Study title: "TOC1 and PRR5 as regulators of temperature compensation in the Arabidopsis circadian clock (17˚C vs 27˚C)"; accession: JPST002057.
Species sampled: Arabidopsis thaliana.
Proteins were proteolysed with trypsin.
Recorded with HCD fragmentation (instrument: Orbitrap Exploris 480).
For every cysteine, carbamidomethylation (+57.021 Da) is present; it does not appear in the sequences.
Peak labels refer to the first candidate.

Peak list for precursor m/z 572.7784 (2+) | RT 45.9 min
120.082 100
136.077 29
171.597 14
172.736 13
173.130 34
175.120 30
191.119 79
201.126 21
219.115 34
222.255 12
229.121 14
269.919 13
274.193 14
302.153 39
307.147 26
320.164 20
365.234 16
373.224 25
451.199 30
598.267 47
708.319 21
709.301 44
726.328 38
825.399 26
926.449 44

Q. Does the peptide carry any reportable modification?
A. No modification to report.

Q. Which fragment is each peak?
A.
307.147,y2 +CK
451.199,y4 +GS
598.267,y5 +F
726.328,y6 +Q
825.399,y7 +V
926.449,y8 +T
219.115,b2 +AF
320.164,b3 +T
708.319,y6-H2O
709.301,y6-NH3
302.153,b3-H2O
191.119,a2
173.130,int TV-CO
201.126,int TV
120.082,F immonium

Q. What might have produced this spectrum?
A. AFTVQFGSCK
ID confidence: very strong
Other contenders: none found

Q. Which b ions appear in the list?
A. b2 and b3.

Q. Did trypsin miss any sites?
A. There are none.

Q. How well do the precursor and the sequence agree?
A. With a calculated m/z of 572.7764, the error comes to +3.5 ppm.

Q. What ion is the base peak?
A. The peak at m/z 120.082 comes from F immonium, that is, the immonium ion of phenylalanine.